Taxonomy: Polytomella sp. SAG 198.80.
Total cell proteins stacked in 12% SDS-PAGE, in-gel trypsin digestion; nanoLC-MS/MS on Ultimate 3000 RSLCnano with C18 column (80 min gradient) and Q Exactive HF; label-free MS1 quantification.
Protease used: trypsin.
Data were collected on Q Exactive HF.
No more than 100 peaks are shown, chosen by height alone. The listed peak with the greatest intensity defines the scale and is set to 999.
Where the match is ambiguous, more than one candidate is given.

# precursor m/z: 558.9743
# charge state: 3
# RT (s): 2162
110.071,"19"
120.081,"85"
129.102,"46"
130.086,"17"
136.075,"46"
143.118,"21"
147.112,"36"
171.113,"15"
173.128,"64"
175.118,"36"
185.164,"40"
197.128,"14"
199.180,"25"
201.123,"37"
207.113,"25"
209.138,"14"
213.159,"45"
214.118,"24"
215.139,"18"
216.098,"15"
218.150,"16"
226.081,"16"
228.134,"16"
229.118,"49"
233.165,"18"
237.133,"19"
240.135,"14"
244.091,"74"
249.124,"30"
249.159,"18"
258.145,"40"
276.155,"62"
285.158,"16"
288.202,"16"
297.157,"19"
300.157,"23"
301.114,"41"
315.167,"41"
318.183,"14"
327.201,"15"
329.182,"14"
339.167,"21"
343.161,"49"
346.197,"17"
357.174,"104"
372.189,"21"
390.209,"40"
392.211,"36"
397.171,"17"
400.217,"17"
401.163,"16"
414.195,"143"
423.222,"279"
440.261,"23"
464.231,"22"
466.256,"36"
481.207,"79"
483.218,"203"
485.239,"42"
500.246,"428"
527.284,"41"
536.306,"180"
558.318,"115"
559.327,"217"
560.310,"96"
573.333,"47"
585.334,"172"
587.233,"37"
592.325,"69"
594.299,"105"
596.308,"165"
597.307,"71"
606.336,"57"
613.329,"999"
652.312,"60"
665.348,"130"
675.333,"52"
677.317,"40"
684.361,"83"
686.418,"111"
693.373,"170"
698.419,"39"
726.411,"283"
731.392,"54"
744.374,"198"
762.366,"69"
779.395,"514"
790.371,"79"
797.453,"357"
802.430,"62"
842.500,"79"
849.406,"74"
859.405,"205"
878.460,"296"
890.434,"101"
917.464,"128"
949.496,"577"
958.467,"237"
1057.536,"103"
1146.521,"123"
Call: KAN[Deamidated]GQILAVNEIFEK, probability 0.90
Molecular formula: C75H123N19O24
Monoisotopic mass: 1673.8988 Da
Precursor error: +1.3 ppm
Explained intensity: 60%
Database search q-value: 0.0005
Source protein: 60S ribosomal protein L18a (PPAR00522_LOCUS14045, A0A7S0YJ75)
Fragment matches:
- y1+, 147.112
- y2+, 276.155
- y3+, 423.222
- y4+, 536.306
- y5+, 665.348
- y6+, 779.395
- y7+, 878.460
- y8+, 949.496
- b3+, 315.167
- b4+, 372.189
- b5+, 500.246
- b6+, 613.329
- b7+, 726.411
- b8+, 797.453
- y1-H2O+, 129.102
- y1-NH3+, 130.086
- y2-H2O+, 258.145
- y6-NH3+, 762.366
- b3-H2O+, 297.157
- b5-NH3+, 483.218
- b6-NH3+, 596.308
- a6+, 585.334
- a7+, 698.419
- internal AV-CO, 143.118
- internal AV, 171.113
- internal VN, 214.118
- internal NE-CO, 216.098
- internal NE-H2O, 226.081
- internal NE, 244.091
- internal N[Deamidated]GQ, 301.114
- internal NEI-H2O, 339.167
- internal VNE, 343.161
- internal NEI, 357.174
- internal N[Deamidated]GQI, 414.195
- immonium F, 120.081
- b6-NH3+ isotope, 597.307